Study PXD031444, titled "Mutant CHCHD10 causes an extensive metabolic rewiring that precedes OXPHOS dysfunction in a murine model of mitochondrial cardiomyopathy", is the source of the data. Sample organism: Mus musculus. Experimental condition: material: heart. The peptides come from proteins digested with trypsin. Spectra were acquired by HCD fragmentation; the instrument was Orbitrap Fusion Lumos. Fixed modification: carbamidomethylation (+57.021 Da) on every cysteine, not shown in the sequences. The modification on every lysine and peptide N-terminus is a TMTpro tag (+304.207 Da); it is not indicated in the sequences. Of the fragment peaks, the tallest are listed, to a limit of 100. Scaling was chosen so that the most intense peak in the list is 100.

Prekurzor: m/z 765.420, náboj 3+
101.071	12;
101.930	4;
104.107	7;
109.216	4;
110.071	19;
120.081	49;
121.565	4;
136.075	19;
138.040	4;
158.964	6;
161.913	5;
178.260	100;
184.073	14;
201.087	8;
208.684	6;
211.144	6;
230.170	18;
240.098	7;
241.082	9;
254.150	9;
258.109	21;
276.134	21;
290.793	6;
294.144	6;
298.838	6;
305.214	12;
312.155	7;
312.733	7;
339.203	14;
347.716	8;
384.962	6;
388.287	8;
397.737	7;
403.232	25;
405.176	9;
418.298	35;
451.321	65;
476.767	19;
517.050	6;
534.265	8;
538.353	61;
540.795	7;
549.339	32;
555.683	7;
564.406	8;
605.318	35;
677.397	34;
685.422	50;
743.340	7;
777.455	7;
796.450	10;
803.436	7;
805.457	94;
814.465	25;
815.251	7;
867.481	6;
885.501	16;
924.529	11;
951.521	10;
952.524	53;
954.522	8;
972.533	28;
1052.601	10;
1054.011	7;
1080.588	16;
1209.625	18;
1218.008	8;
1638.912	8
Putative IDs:
1. IMQQFQELSAEFSK | 0.99
Bond coverage: 13 of 13
Source protein: Guanine nucleotide exchange protein SMCR8 (Smcr8, Q3UMB5)
Organism: Mus musculus
Neutral mass: 2293.238 Da
Ions assigned: y(1) +K = 451.321 | y(2) +S = 538.353 | y(3) +F = 685.422 | y(4) +E = 814.465 | y(5) +A = 885.501 | y(6) +S = 972.533 | b(1) +I = 418.298 | b(2) +M = 549.339 | b(3) +Q = 677.397 | b(4) +Q = 805.457 | b(5) +F = 952.524 | b(6) +Q = 1080.588 | b(7) +E = 1209.625 | y(4)-H2O = 796.450 | y(6)-H2O = 954.522 | a(5) = 924.529 | int. AE = 201.087 | int. QE-H2O = 240.098 | int. QE = 258.109 | int. QF = 276.134 | int. FQE = 405.176 | immonium Q = 101.071 | immonium F = 120.081 | whole tag = 305.214